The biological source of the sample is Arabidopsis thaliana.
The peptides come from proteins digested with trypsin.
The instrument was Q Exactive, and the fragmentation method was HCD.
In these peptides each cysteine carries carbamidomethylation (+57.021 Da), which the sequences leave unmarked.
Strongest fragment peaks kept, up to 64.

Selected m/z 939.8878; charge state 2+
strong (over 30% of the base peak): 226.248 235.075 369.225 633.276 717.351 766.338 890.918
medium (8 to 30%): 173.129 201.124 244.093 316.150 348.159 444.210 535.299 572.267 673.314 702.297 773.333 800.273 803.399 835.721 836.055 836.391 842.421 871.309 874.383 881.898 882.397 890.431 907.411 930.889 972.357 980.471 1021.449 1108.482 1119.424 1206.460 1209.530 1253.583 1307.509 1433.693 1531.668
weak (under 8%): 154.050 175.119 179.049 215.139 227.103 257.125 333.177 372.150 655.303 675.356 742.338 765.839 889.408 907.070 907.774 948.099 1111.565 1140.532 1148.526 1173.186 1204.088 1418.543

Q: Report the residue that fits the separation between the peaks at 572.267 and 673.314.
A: The spacing comes out at 101.047. That corresponds to threonine (T), residue mass 101.048.

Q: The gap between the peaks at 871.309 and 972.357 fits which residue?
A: For a gap of 101.048, the match is threonine (T), with residue mass 101.048.

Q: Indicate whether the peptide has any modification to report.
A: Yes, the peptide bears phosphorylation on S11 and phosphorylation on S13.

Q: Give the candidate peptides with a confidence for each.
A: SLDQQTSFTAS(+79.97)PS(+79.97)PPR, confident

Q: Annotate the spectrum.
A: 173.129: a2+, 175.119: y1+, 201.124: b2+, 244.093: int(DQ), 257.125: int(QQ), 316.150: b3+, 369.225: y3+, 372.150: int(DQQ), 444.210: b4+, 535.299: y5-H3PO4+, 572.267: b5+, 633.276: y5+, 655.303: b6-H2O+, 673.314: b6+, 702.297: y6-H3PO4+, 742.338: b7-H2O+, 773.333: y7-H3PO4+, 800.273: y6+, 871.309: y7+, 874.383: y8-H3PO4+, 889.408: b8-H2O+, 907.411: b8+, 930.889: p-H2O++, 972.357: y8+, 1021.449: y9-H3PO4+, 1108.482: y10-H3PO4+, 1119.424: y9+, 1148.526: b11-H3PO4+, 1206.460: y10+, 1209.530: y11-H3PO4+, 1307.509: y11+, 1418.543: y12-NH3+

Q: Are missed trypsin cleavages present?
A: The peptide contains none.

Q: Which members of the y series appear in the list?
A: y1, y3, y5, y6, y7, y8, y9, y10 and y11.

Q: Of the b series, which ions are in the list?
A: b2, b3, b4, b5, b6 and b8.